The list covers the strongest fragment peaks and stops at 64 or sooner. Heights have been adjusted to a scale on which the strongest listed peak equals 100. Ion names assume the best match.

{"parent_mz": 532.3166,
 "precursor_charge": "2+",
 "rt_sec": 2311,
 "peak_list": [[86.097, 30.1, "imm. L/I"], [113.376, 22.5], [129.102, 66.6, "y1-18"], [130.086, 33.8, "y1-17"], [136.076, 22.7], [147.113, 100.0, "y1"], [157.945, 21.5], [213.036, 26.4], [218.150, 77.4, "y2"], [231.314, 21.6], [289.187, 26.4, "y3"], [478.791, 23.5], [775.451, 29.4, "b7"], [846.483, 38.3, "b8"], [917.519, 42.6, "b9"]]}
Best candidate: RLFLGSTAAK (prob. 0.90)
Mods: none | Calculated mass: 1062.6186 Da | Mass error: +0.1 ppm | Share of listed intensity explained: 76% | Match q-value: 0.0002 | Neutral mass: 1062.619 Da | Order not fixed by the main ion series: R1-T7

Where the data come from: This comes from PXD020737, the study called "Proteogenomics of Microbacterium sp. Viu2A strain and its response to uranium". Sample source (organism): Microbacterium sp. Proteins separated briefly by SDS-PAGE, excised as polyacrylamide bands, trypsin-digested; peptides analysed by nanoLC-MS/MS on a Q Exactive HF with a 180-min gradient. The sample: strain: Viu2A. Proteolysis: trypsin. Source instrument: Q Exactive HF.